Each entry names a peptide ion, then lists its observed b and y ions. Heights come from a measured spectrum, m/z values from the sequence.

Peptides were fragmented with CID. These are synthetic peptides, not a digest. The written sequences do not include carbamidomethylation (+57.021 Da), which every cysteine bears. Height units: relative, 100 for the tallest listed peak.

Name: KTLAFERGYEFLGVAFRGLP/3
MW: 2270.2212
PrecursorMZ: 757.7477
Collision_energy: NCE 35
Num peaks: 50
229.155 1 y2
230.150 1 b2
281.173 1 b5(2+)
286.176 1 y3
295.176 1 y5(2+)
343.234 1 b3
380.229 1 y7(2+)
414.271 1 b4
423.745 1 b7(2+)
442.277 2 y4
452.256 1 b8(2+)
465.282 1 y9(2+)
533.788 2 b9(2+)
561.340 2 b5
589.346 16 y5
598.309 8 b10(2+)
603.338 1 y11(2+)
660.383 23 y6
671.843 21 b11(2+)
684.869 4 y12(2+)
690.382 4 b6
713.380 9 y13(2+)
728.385 66 b12(2+)
759.451 1 y7
791.430 5 y14(2+)
806.430 27 b14(2+)
816.473 50 y8
841.949 20 b15(2+)
846.483 2 b7
855.952 5 y15(2+)
903.505 1 b8
915.483 3 b16(2+)
929.486 25 y16(2+)
929.557 25 y9
965.005 9 y17(2+)
993.533 5 b17(2+)
1021.547 50 y18(2+)
1022.044 50 b18(2+)
1066.568 2 b9
1072.070 74 y19(2+)
1076.625 7 y10
1078.586 100 b19(2+)
1195.611 2 b10
1205.668 1 y11
1342.679 1 b11
1368.731 1 y12
1425.753 1 y13
1455.763 1 b12
1512.785 1 b13
1611.853 1 b14

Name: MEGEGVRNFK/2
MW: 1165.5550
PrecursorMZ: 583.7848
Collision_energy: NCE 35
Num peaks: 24
261.090 24 b2
294.181 6 y2
318.112 12 b3
332.200 1 y5(2+)
360.711 3 y6(2+)
380.176 1 b7(2+)
408.224 10 y3
425.233 5 y7(2+)
437.198 6 b8(2+)
447.154 9 b4
453.743 100 y8(2+)
504.176 6 b5
510.732 11 b9(2+)
518.265 30 y9(2+)
564.325 25 y4
603.244 1 b6
663.394 8 y5
720.415 48 y6
759.345 10 b7
849.458 9 y7
873.388 9 b8
906.479 62 y8
1020.457 55 b9
1035.522 10 y9

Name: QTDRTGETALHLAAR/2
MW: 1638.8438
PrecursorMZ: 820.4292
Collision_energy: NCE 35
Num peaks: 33
317.193 2 y3
376.232 1 y7(2+)
430.277 3 y4
445.204 1 b8(2+)
480.723 1 b9(2+)
501.242 3 b4
519.788 1 y10(2+)
537.265 1 b10(2+)
567.336 8 y5
570.312 2 y11(2+)
602.289 1 b5
605.794 12 b11(2+)
648.363 100 y12(2+)
659.311 3 b6
662.336 7 b12(2+)
680.420 10 y6
697.855 15 b13(2+)
705.876 9 y13(2+)
733.373 18 b14(2+)
751.457 10 y7
756.400 17 y14(2+)
788.353 60 b7
852.505 23 y8
960.438 4 b9
981.548 2 y9
1038.569 11 y10
1073.522 12 b10
1139.617 15 y11
1210.581 5 b11
1295.718 2 y12
1323.665 1 b12
1394.702 2 b13
1465.739 10 b14

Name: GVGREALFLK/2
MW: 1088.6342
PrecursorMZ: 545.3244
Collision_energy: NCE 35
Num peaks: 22
157.097 1 b2
214.119 1 b3
250.135 1 b5(2+)
260.197 21 y2
296.197 1 y5(2+)
342.195 1 b7(2+)
370.220 5 b4
407.265 17 y3
415.730 4 b8(2+)
438.769 1 y7(2+)
467.279 4 y8(2+)
499.262 7 b5
520.349 5 y4
570.299 7 b6
591.386 7 y5
683.383 34 b7
720.429 4 y6
830.452 94 b8
876.530 4 y7
933.552 3 y8
943.536 100 b9
1032.620 1 y9

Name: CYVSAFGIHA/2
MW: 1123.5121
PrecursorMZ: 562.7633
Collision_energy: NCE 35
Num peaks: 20
227.114 8 y2
272.648 1 y5(2+)
308.166 1 y6(2+)
324.101 45 b2
340.198 2 y3
351.682 1 y7(2+)
397.219 20 y4
401.216 1 y8(2+)
423.170 62 b3
510.202 12 b4
518.239 12 b9(2+)
544.288 34 y5
581.239 6 b5
615.325 20 y6
702.357 100 y7
728.307 7 b6
785.329 2 b7
801.425 90 y8
898.413 5 b8
964.489 2 y9

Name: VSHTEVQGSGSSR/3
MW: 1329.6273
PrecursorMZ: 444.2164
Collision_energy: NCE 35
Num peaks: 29
175.095 2 y3(2+)
175.119 2 y1
187.108 1 b2
247.122 5 y5(2+)
262.151 2 y2
275.633 9 y6(2+)
324.167 2 b3
327.166 11 b6(2+)
339.662 12 y7(2+)
349.183 9 y3
389.196 4 y8(2+)
391.196 100 b7(2+)
406.204 39 y4
419.706 19 b8(2+)
425.214 3 b4
463.222 14 b9(2+)
491.733 3 b10(2+)
493.237 20 y5
535.249 5 b11(2+)
550.258 96 y6
554.257 10 b5
572.771 6 y11(2+)
578.765 2 b12(2+)
616.287 5 y12(2+)
653.325 23 b6
678.317 4 y7
781.384 6 b7
838.405 2 b8
925.437 1 b9

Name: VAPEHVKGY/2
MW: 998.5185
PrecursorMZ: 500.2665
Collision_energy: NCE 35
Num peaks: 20
171.113 2 b2
182.081 2 y1
239.103 2 y2
268.166 1 b3
302.166 1 y5(2+)
367.198 4 y3
381.219 1 b7(2+)
397.208 2 b4
409.730 3 b8(2+)
415.214 100 y7(2+)
450.732 9 y8(2+)
466.266 2 y4
534.267 1 b5
603.325 3 y5
633.336 5 b6
732.367 1 y6
761.430 2 b7
818.452 1 b8
829.420 9 y7
900.457 1 y8

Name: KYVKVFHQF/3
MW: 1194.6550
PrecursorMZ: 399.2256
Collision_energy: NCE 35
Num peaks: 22
166.086 65 y1
196.121 1 b3(2+)
216.106 2 y3(2+)
260.168 2 b4(2+)
292.166 9 b2
294.145 28 y2
309.702 11 b5(2+)
339.174 54 y5(2+)
383.237 9 b6(2+)
403.221 4 y6(2+)
431.204 7 y3
451.766 83 b7(2+)
452.756 33 y7(2+)
519.329 18 b4
534.287 100 y8(2+)
578.272 21 y4
618.397 1 b5
677.341 9 y5
765.466 1 b6
805.436 5 y6
902.525 5 b7
904.504 1 y7

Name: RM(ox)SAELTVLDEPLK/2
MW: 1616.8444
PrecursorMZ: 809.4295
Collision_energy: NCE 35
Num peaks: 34
260.197 5 y2
304.144 7 b2
357.250 37 y3
391.176 2 b3
403.197 2 b7(2+)
407.239 3 y7(2+)
452.731 2 b8(2+)
462.213 3 b4
486.292 72 y4
509.273 1 b9(2+)
514.305 4 y9(2+)
566.787 3 b10(2+)
591.255 11 b5
601.319 10 y5
614.345 3 y11(2+)
631.308 3 b11(2+)
679.835 9 b12(2+)
704.340 8 b6
714.403 18 y6
731.379 3 y13(2+)
736.377 5 b13(2+)
813.472 1 y7
904.456 18 b8
914.519 8 y8
1017.540 18 b9
1027.603 11 y9
1132.567 100 b10
1156.646 5 y10
1227.683 1 y11
1261.609 46 b11
1314.715 4 y12
1358.662 3 b12
1461.750 4 y13
1471.746 11 b13

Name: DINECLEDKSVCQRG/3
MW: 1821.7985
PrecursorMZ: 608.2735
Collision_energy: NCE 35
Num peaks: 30
229.118 8 b2
232.140 1 y2
260.618 7 y4(2+)
310.153 2 y5(2+)
343.161 4 b3
353.669 4 y6(2+)
360.199 5 y3
472.204 5 b4
475.230 4 y8(2+)
520.230 43 y4
539.751 12 y9(2+)
559.245 8 b9(2+)
596.293 24 y10(2+)
619.298 5 y5
632.234 4 b5
652.295 6 b11(2+)
676.308 22 y11(2+)
732.311 4 b12(2+)
740.830 12 y12(2+)
745.319 4 b6
796.340 3 b13(2+)
797.851 100 y13(2+)
834.425 2 y7
854.393 2 y14(2+)
874.361 2 b7
874.391 2 b14(2+)
949.452 1 y8
1117.483 1 b9
1204.515 1 b10
1303.583 1 b11

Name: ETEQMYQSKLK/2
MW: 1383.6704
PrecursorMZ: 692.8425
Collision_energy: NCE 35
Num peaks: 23
231.098 3 b2
260.197 17 y2
302.195 1 y5(2+)
360.140 4 b3
388.292 10 y3
449.247 3 y7(2+)
475.324 43 y4
488.199 7 b4
513.276 21 y8(2+)
577.797 26 y9(2+)
603.382 43 y5
619.239 21 b5
628.321 67 y10(2+)
766.446 100 y6
782.303 13 b6
897.486 70 y7
910.361 8 b7
997.393 4 b8
1025.545 38 y8
1125.488 11 b9
1154.587 13 y9
1238.572 31 b10
1255.635 1 y10

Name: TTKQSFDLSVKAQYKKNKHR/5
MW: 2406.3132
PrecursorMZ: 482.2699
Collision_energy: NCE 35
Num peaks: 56
166.102 1 b3(2+)
175.119 8 y1
203.103 6 b2
228.142 1 y5(3+)
230.132 1 b4(2+)
270.840 1 y6(3+)
273.648 1 b5(2+)
277.662 1 y4(2+)
312.178 5 y2
325.195 2 y7(3+)
331.198 2 b3
341.709 3 y5(2+)
347.182 9 b6(2+)
391.560 5 y9(3+)
404.695 16 b7(2+)
405.756 3 y6(2+)
412.559 1 b11(3+)
434.258 9 y10(3+)
436.238 4 b12(3+)
440.273 2 y3
459.256 8 b4
461.237 10 b8(2+)
487.288 2 y7(2+)
504.753 3 b9(2+)
533.279 2 b14(3+)
546.288 10 b5
551.317 4 y8(2+)
554.288 14 b10(2+)
554.316 14 y4
572.329 100 y14(3+)
586.836 14 y9(2+)
618.676 2 b16(3+)
621.351 14 y15(3+)
650.362 2 y16(3+)
650.883 10 y10(2+)
682.411 2 y5
693.048 15 y17(3+)
693.357 15 b6
699.388 3 b18(3+)
700.418 2 y11(2+)
735.747 1 y18(3+)
743.934 4 y12(2+)
745.074 1 b19(3+)
769.429 1 y19(3+)
800.476 1 y13(2+)
808.384 13 b7
810.506 2 y6
857.989 1 y14(2+)
863.462 1 b15(2+)
921.468 1 b8
927.510 1 b16(2+)
931.523 1 y15(2+)
984.531 1 b17(2+)
1008.500 1 b9
1048.579 1 b18(2+)
1107.568 1 b10